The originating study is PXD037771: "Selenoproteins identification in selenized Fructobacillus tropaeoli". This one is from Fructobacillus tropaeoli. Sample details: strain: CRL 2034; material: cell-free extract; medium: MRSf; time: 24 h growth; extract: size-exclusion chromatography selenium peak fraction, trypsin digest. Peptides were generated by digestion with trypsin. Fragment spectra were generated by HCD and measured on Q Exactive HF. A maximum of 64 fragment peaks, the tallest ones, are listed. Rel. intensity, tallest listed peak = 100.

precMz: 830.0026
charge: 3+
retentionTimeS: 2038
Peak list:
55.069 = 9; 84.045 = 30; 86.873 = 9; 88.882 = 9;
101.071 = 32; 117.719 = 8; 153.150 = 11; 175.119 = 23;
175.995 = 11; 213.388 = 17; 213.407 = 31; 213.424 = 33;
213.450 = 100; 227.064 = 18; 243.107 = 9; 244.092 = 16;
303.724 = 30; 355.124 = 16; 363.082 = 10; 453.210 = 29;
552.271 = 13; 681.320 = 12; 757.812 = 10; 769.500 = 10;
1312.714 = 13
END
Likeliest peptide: (-17.03)-QDQNEDQHQDEQSNQEVYDR (prob. 90%)
Modified residues: cyclisation to pyroglutamate on the N-terminus; Calculated monoisotopic mass: 2486.9807 Da; Precursor error: +2.1 ppm; Precursor neutral mass: 2486.986 Da; Order taken from the database: Q1-D2, N4-Q15, Y18-D19
Peaks accounted for: 84.045 is a1 | 101.071 is imm(Q) | 175.119 is y1 | 227.064 is b2 | 355.124 is b3 | 453.210 is y3 | 552.271 is y4 | 681.320 is y5